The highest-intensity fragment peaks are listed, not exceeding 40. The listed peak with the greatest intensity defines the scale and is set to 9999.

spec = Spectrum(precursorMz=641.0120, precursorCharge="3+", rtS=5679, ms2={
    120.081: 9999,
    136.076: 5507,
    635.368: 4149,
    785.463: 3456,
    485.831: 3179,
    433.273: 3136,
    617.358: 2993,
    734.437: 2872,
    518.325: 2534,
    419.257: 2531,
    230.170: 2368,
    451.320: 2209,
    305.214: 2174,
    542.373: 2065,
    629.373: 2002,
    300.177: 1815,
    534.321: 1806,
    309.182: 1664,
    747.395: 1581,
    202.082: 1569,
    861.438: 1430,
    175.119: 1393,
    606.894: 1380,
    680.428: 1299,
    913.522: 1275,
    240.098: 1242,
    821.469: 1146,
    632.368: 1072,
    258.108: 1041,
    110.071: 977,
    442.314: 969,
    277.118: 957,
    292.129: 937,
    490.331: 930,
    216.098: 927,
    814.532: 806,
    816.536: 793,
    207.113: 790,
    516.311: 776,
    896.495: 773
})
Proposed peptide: [TMTpro]-GGVNDNFQGVLQNVR
Confidence in the match: 99%
Precursor mass error: +0.2 ppm
Intensity explained: 39%
Bonds covered: 9 of 14
Protein match: Thrombospondin-1 (THBS1, P07996)
Protein positions: 202-216
Protein's organism: Homo sapiens
Annotated peaks:
175.119 y1
629.373 y5
785.463 y7
913.522 y8
419.257 b2
518.325 b3
632.368 b4
747.395 b5
861.438 b6
896.495 y8-NH3
490.331 a3
120.081 immonium F
305.214 intact tag

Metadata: The origin of the sample is Homo sapiens. Protein digestion was performed with trypsin. How were the spectra acquired? On Orbitrap Exploris 480, using HCD.